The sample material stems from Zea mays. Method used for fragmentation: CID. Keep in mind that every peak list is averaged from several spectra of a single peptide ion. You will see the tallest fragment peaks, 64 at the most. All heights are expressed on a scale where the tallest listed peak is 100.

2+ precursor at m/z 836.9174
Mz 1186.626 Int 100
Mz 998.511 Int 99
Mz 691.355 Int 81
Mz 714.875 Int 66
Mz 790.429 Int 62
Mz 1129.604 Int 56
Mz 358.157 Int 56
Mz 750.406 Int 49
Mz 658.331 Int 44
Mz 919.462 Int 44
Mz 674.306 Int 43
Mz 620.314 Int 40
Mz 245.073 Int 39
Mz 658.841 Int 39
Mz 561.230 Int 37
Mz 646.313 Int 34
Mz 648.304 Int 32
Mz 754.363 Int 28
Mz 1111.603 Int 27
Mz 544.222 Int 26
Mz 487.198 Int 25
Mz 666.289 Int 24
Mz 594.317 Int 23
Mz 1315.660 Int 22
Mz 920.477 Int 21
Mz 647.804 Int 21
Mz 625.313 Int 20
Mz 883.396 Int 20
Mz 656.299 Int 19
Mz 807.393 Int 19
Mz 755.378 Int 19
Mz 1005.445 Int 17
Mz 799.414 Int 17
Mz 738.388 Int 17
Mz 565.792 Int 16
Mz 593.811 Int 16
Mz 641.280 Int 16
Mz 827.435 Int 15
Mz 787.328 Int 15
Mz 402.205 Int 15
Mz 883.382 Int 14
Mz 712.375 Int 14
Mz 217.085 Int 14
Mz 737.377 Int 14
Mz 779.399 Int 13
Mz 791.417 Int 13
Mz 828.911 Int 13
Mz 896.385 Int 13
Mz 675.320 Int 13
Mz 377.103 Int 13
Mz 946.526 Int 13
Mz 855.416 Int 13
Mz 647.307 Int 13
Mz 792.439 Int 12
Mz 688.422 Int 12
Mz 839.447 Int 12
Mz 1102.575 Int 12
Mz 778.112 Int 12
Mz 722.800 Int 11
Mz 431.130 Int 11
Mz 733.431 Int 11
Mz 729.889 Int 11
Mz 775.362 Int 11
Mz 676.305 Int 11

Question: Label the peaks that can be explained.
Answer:
m/z 217.085: a2
m/z 245.073: b2
m/z 358.157: b3
m/z 487.198: b4
m/z 544.222: b5
m/z 593.811: y12++
m/z 594.317: y12++ isotope
m/z 620.314: y6
m/z 641.280: b6
m/z 658.331: y13++
m/z 658.841: y13++ isotope
m/z 691.355: y7
m/z 714.875: y14++
m/z 754.363: b7
m/z 755.378: b7 isotope
m/z 779.399: y15++
m/z 790.429: y8
m/z 883.396: b8
m/z 919.462: y9
m/z 920.477: y9 isotope
m/z 1111.603: y11-H2O
m/z 1129.604: y11
m/z 1186.626: y12
m/z 1315.660: y13

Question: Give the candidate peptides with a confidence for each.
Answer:
1. DEIEGPLEVASDGTLK 0.99

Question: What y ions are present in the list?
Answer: y6, y7, y8, y9, y11, y12, y13, y14 and y15.

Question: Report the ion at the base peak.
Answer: The signal at m/z 1186.626 is annotated y12: the last 12 residues (GPLEVASDGTLK), charge 1+.